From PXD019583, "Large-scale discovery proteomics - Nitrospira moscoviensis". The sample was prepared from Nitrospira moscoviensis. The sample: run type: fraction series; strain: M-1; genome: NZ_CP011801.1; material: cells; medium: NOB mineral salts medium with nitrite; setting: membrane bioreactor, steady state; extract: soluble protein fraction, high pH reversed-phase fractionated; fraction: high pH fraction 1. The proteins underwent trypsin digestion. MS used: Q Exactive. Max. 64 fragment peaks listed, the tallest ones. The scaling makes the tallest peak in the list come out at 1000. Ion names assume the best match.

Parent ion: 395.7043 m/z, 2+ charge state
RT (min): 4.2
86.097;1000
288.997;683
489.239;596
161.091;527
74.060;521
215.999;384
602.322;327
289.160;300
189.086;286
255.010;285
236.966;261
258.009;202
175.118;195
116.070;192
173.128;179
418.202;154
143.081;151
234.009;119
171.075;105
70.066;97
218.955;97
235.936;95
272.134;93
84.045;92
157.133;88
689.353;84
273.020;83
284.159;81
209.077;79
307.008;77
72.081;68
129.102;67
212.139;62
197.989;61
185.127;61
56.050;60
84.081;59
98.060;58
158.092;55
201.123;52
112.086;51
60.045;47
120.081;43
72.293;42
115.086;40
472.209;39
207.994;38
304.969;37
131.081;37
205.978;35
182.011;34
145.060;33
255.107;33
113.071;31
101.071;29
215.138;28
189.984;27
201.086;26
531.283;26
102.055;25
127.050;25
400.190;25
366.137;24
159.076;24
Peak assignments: {"175.118": "y1 +R", "289.160": "y2 +N", "418.202": "y3 +E", "489.239": "y4 +A", "602.322": "y5 +L", "689.353": "y6 +S", "189.086": "b2 +TS", "158.092": "y1-NH3", "272.134": "y2-NH3", "400.190": "y3-H2O", "472.209": "y4-NH3", "171.075": "b2-H2O", "284.159": "b3-H2O", "74.060": "a1", "161.091": "a2", "157.133": "internal LA-CO", "173.128": "internal SL-CO", "185.127": "internal LA", "201.086": "internal AE", "201.123": "internal SL", "60.045": "S immonium", "84.045": "E-H2O immonium", "86.097": "L/I immonium", "102.055": "E immonium", "112.086": "R-NH3 immonium"}
Match: TSLAENR
P(correct): 99%
Modifications: none
Formula: C31H55N11O13
Error: -5.1 ppm
Cleavages seen: 6 of 6